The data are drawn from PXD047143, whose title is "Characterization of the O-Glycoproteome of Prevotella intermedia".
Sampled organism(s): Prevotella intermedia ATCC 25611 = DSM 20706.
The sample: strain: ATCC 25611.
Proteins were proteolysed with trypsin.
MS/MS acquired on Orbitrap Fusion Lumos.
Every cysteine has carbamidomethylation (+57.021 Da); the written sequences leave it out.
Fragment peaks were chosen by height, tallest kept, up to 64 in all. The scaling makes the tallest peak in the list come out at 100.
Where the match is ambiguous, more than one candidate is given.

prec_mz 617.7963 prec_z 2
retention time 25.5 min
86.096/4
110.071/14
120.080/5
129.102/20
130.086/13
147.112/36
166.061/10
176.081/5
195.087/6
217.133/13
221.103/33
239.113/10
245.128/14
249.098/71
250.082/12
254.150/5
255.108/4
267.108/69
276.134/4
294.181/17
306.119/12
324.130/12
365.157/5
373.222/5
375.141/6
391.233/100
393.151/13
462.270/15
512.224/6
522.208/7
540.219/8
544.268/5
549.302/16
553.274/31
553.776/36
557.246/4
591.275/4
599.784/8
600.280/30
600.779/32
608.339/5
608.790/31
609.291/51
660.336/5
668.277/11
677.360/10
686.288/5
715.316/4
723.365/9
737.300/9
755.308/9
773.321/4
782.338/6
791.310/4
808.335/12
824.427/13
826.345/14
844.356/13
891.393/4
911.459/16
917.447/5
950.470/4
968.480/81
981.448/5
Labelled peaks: 147.11 = y1 +K, 294.18 = y2 +F, 391.23 = y3 +P, 462.27 = y4 +A, 549.30 = y5 +S, 677.36 = y6 +Q, 824.43 = y7 +F, 911.46 = y8 +S, 968.48 = y9 +G, 553.27 = y10^2 +H, 267.11 = b2 +EH, 324.13 = b3 +G, 686.29 = b6 +SFQ, 773.32 = b7 +S, 844.36 = b8 +A, 129.10 = y1-18, 130.09 = y1-17, 373.22 = y3-18, 660.34 = y6-17, 950.47 = y9-18, 544.27 = y10-18^2, 249.10 = b2-18, 306.12 = b3-18, 393.15 = b4-18, 540.22 = b5-18, 668.28 = b6-18, 755.31 = b7-18, 826.35 = b8-18, 239.11 = a2, 608.79 = precursor-18^2, 195.09 = internal-HG, 217.13 = internal-PF-28, 245.13 = internal-PF, 276.13 = internal-FQ, 110.07 = imm(H), 120.08 = imm(F), 553.78 = y10^2+i
Proposed peptide: EHGSFQSAPFK 0.99
Modifications: none
Formula: C56H79N15O17
Share of listed intensity explained: 72%
Bonds covered: 10 of 10
Order not fixed by the main ion series: none